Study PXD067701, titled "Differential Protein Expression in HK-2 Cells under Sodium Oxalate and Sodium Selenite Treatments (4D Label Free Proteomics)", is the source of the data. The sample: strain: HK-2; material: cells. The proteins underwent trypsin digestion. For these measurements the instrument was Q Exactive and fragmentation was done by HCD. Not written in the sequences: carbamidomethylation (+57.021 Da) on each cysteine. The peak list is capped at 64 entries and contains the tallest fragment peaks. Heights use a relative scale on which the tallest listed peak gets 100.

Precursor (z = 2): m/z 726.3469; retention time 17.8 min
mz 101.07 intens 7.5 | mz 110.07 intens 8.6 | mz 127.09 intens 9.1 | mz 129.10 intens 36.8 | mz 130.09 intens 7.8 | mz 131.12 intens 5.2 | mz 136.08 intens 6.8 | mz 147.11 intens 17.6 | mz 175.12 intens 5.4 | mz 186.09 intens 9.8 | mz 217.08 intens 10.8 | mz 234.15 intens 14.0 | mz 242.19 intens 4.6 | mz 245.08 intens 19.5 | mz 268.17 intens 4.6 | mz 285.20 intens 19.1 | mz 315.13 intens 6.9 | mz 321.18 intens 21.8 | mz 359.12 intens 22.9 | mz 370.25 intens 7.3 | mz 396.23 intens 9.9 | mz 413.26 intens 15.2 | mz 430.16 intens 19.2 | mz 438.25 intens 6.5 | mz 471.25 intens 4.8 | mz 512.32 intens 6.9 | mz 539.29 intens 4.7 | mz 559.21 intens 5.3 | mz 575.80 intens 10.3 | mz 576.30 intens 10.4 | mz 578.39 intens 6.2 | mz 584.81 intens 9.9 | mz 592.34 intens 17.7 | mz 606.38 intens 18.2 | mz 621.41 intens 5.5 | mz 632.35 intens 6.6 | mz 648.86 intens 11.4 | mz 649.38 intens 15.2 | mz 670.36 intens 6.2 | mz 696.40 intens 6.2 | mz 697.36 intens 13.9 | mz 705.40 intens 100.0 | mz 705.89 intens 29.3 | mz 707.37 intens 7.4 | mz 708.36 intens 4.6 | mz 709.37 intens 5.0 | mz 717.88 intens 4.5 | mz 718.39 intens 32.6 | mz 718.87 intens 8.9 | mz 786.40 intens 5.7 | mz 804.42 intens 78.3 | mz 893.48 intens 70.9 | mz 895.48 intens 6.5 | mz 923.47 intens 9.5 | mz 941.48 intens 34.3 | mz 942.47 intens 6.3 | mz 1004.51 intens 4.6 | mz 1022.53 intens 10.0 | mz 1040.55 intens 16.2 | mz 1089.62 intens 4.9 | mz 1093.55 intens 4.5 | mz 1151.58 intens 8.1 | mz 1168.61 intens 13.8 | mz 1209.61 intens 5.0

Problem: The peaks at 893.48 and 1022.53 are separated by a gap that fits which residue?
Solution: Difference 129.05, in line with glutamate (E) (residue mass 129.04).

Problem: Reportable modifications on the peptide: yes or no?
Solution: No.

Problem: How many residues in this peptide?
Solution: Residues: 13.

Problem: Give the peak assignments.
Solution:
- y1+, 147.11
- y4+, 539.29
- y6+, 697.36
- y8+, 893.48
- y9+, 1022.53
- b2+, 245.08
- b3+, 359.12
- b4+, 430.16
- b5+, 559.21
- y1-H2O+, 129.10
- y1-NH3+, 130.09
- y9-H2O+, 1004.51
- a2+, 217.08
- internal-ENA, 315.13
- imm Q, 101.07
- imm Y, 136.08

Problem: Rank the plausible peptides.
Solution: DENAEPVGTTYQK
Confidence: 0.99

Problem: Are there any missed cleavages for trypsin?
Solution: Missed sites: 0.

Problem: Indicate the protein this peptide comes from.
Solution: Drebrin (DBN1, Q16643), residues 153 to 165.

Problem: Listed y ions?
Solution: y1, y4, y6, y8 and y9.